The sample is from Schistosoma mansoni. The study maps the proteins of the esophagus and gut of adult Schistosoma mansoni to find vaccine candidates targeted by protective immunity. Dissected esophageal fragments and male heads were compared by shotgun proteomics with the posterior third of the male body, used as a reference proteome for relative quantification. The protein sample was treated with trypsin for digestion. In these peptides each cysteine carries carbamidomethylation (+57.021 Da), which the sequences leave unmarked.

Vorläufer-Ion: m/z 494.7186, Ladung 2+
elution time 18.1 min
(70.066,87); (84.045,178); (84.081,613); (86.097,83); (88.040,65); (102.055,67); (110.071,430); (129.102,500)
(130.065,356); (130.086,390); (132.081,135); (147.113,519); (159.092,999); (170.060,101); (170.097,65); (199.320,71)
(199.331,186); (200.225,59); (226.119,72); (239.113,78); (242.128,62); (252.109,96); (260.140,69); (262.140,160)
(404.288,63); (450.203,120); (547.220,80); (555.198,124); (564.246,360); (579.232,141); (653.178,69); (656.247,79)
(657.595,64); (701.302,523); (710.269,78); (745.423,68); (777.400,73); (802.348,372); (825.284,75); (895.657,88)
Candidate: WTHNGMDK, probability 0.99
Formula: C42H61N13O13S
Matched intensity: 72%
Backbone bonds with an ion: 6 of 7
Order not shown by the fragments: G5-M6
Ions assigned:
ion	m/z
immonium K-NH3	84.08
immonium D	88.04
immonium H	110.07
y1-H2O	129.10
y1-NH3	130.09
y1	147.11
immonium W	159.09
int. TH	239.11
int. HN	252.11
a2	260.14
y2	262.14
y4	450.20
y5-NH3	547.22
y5	564.25
b5-NH3	579.23
y6	701.30
b6-NH3	710.27
y7	802.35